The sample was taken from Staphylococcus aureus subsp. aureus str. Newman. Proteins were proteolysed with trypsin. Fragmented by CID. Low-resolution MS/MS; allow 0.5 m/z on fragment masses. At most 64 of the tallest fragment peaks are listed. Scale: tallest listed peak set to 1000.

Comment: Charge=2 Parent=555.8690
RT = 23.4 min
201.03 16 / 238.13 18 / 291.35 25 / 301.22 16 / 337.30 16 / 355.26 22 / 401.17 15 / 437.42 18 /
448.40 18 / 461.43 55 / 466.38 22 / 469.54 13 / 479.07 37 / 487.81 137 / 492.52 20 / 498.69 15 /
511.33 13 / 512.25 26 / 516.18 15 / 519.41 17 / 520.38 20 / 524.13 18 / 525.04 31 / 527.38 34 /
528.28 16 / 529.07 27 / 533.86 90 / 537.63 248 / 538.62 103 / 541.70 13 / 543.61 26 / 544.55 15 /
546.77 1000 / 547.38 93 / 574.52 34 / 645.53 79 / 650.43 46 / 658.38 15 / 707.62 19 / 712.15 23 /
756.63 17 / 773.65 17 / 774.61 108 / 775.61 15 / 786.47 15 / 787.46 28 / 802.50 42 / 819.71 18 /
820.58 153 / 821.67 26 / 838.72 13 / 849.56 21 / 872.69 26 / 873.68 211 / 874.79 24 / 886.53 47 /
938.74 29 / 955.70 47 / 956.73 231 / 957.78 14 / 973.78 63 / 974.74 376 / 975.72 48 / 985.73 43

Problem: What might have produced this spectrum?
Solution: K[Label:13C(6)15N(2)]TVEALGLK[Label:13C(6)15N(2)]K[Label:13C(6)15N(2)]
Probability: 99%

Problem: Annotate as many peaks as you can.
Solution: {"parent-H2O++": 546.77, "y9": 974.74, "b9": 956.73, "y8": 873.68, "b8": 820.58, "y9++": 487.81, "y7": 774.61, "y6": 645.53, "y4": 461.43, "y9 iso1": 975.72, "b6": 650.43, "b8-H2O": 802.50, "y5": 574.52, "b9-H2O": 938.74, "b8 iso1": 821.67, "y2": 291.35, "y8 iso1": 874.79, "b4": 466.38, "b5-NH3": 520.38, "y7 iso1": 775.61}